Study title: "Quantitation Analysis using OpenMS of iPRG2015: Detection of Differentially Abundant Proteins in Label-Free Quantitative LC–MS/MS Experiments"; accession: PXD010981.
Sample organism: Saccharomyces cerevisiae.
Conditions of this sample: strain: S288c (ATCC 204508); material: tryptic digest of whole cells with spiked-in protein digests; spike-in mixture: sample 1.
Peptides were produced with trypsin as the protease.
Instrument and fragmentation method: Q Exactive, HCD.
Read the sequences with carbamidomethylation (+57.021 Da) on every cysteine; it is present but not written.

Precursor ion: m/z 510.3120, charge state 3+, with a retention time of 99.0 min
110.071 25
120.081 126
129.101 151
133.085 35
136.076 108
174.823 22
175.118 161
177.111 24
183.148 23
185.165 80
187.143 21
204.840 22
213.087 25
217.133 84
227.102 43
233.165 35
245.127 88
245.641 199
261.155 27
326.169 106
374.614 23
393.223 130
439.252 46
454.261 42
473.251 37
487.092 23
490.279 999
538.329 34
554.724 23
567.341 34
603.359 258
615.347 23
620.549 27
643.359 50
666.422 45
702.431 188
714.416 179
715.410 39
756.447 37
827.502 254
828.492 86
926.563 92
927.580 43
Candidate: LFKPEVLVLPFAR, 0.99
PTMs: none
Elemental formula: C76H121N17O16
Theoretical neutral mass: 1527.9177 Da
Backbone bonds with an ion: 8 of 12
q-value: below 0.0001
From protein: Glucose N-acetyltransferase 1 (GNT1, Q12096)
Organism: Saccharomyces cerevisiae
Stretches of unproven order: L1-F2, K3-E5, F11-A12
Peak assignments:
120.08,imm. F
175.12,y1
217.13,internal PF-CO
227.10,internal PE
233.17,a2
245.13,internal PF
245.64,y4 2+
261.16,b2
326.17,internal PEV
393.22,y3
439.25,internal PEVL
454.26,internal KPEV
473.25,y4-NH3
490.28,y4
603.36,y5
615.35,b5
702.43,y6
714.42,b6
827.50,b7
926.56,b8